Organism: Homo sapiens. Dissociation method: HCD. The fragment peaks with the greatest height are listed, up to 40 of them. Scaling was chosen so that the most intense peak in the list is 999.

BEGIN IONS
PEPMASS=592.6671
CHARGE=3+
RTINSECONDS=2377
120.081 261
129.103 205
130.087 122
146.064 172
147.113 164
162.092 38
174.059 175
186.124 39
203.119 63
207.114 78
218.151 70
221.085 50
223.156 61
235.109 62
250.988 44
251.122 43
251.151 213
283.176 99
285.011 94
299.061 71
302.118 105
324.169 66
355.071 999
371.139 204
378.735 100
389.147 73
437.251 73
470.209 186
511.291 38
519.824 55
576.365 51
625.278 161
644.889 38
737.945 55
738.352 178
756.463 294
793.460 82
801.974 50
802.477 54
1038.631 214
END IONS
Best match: [Acetyl]-MQSVHLPGKPQTLAVK
Confidence: 99%
Mods: acetylation on the N-terminus
Precursor error: +1.7 ppm
Protein match: Polyhomeotic-like protein 1 (PHC1, P78364)
Observed mass: 1774.979 Da
Ion assignments: 147.113 -> y1 | 756.463 -> y7 | 378.735 -> y7 2+ | 1038.631 -> y10 | 519.824 -> y10 2+ | 576.365 -> y11 2+ | 644.889 -> y12 2+ | 737.945 -> y14 2+ | 801.974 -> y15 2+ | 174.059 -> b1 | 302.118 -> b2 | 389.147 -> b3 | 625.278 -> b5 | 738.352 -> b6 | 129.103 -> y1-H2O | 130.087 -> y1-NH3 | 793.460 -> y15-NH3 2+ | 371.139 -> b3-H2O | 470.209 -> b4-H2O | 146.064 -> a1 | 186.124 -> GK internal | 223.156 -> HL-CO internal | 251.151 -> HL internal | 283.176 -> PGK internal | 324.169 -> SVH internal | 437.251 -> SVHL internal | 511.291 -> PQTLA internal | 802.477 -> y15 2+ isotope